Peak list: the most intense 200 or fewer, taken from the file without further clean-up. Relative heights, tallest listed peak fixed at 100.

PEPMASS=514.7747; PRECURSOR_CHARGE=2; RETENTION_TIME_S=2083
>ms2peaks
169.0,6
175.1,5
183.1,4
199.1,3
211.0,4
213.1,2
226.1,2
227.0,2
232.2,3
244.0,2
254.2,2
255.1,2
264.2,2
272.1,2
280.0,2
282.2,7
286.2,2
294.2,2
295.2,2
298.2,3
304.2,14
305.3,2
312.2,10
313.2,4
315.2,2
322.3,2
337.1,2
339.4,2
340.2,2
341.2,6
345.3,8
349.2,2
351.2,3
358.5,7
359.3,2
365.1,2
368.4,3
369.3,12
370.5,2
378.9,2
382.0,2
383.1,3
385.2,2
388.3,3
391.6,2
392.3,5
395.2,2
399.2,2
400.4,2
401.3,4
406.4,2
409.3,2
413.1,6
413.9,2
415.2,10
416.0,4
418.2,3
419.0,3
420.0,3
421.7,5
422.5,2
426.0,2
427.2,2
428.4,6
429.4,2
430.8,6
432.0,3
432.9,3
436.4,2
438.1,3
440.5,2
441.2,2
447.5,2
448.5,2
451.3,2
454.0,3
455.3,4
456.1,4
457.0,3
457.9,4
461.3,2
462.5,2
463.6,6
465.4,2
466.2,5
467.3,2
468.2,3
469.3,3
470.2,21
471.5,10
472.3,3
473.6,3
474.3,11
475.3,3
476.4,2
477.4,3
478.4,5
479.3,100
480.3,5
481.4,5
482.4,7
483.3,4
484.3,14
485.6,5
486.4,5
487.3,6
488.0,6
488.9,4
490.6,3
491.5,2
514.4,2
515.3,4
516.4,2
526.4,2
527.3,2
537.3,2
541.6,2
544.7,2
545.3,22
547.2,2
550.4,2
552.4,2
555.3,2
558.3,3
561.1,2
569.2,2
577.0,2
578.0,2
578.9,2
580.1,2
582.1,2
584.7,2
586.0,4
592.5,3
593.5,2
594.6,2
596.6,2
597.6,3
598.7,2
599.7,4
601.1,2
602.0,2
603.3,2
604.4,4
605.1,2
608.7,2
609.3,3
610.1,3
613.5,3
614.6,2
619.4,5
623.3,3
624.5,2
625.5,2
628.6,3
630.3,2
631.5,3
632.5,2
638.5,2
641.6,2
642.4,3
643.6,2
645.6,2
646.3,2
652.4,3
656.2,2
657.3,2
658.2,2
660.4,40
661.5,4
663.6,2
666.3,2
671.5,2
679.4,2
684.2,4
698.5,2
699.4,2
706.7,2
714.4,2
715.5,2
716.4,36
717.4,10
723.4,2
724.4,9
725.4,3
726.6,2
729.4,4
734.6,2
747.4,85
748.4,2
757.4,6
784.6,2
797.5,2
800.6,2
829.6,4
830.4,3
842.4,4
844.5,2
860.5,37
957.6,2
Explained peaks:
175.1: y1
232.2: y2
282.2: b3
345.3: y3
369.3: b4
370.5: b4 13C
466.2: b5-H2O
467.3: b5-H2O 13C
470.2: y9-H2O(2+)
474.3: y4
475.3: y4 13C
479.3: y9(2+)
484.3: b5
545.3: y5
555.3: b6
660.4: y6
661.5: y6 13C
729.4: y7-H2O
747.4: y7
748.4: y7 13C
797.5: b8
860.5: y8
Top candidate: APLSDAELGR, almost certain
Calculated monoisotopic mass: 1027.5298 Da; Mass error: +4.9 ppm; Share of listed intensity explained: 40%; Cleavages seen: 9 of 9

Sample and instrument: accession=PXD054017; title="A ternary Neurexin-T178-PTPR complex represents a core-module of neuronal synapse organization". The study's record names Mus musculus and Rattus norvegicus. Experimental condition: material: brain membrane fraction; treatment: affinity purification with anti-CAC1E; method: Orbitrap Elite, CID top10. The digestion used trypsin. The experiment used CID for fragmentation. Fragment m/z values are accurate only to about 0.5.